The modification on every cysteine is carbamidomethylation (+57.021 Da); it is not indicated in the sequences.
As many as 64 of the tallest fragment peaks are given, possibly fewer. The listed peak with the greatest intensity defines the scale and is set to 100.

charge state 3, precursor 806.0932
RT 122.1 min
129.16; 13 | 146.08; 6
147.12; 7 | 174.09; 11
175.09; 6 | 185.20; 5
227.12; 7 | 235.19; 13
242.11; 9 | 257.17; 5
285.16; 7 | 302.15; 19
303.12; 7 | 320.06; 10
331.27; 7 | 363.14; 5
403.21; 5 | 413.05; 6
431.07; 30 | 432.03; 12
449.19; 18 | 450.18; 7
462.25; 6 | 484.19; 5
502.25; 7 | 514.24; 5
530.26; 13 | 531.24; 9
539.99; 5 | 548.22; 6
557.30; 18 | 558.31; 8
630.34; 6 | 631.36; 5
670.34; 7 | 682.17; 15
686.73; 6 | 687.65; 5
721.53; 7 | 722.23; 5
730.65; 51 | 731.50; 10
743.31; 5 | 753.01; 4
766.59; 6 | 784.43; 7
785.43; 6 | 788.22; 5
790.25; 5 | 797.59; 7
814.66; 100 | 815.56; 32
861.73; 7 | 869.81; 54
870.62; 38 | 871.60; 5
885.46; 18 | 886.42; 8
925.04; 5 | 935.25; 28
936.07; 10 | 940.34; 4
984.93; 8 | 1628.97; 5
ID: EW[+3.9949]EVLQPAPHQVITNLPEGVR (high, 90%)
Modifications: oxidation to kynurenine on W2
Elemental formula: C108H170N30O33
Theoretical neutral mass: 2415.2547 Da
Backbone bonds with an ion: 11 of 20
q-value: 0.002
Species: Mus musculus
Peaks accounted for:
- 257.17: y(2)-NH3
- 302.15: b(2)-H2O
- 320.06: b(2)
- 331.27: y(3)
- 431.07: b(3)-H2O
- 432.03: b(3)-H2O iso1
- 449.19: b(3)
- 450.18: b(3) iso1
- 530.26: b(4)-H2O
- 548.22: b(4)
- 557.30: y(5)
- 558.31: y(5) iso1
- 670.34: y(6)
- 682.17: y(12)++
- 721.53: y(13)-H2O++
- 730.65: y(13)++
- 784.43: y(7)
- 814.66: y(15)++
- 869.81: y(16)-H2O++ or y(16)-NH3++
- 885.46: y(8)
- 935.25: y(17)++
- 940.34: b(8)-NH3
- 984.93: y(18)++

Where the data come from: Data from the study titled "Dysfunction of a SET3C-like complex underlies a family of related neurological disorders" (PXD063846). Sample from Mus musculus. The protease used was trypsin. Fragmentation: HCD. Expect fragment mass errors of up to 0.5 m/z.